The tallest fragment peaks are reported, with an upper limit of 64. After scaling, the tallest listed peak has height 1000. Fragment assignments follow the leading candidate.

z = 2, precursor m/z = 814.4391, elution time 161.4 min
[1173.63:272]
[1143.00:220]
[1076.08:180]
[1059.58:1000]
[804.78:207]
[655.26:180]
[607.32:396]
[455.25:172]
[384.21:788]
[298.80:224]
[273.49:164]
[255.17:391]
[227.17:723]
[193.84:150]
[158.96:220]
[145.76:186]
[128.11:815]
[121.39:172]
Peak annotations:
| m/z | ion |
|---|---|
| 1059.58 | y10 |
| 128.11 | a1 |
| 384.21 | b3 |
| 227.17 | a2 |
| 607.32 | y6 |
| 255.17 | b2 |
| 1173.63 | y11 |
| 455.25 | b4 |
Putative peptide: (+42.01)-IVEANPLLEAFGNAK [tentative]

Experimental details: Sample source (organism): Mus musculus. Conditions of this sample: material: whole brain lysate immunoprecipitate; treatment: control IgG IP; extract: gel plug in-gel tryptic digest. Proteins were digested with trypsin. Instrument used: Q Exactive Plus. Fragmentation used: HCD.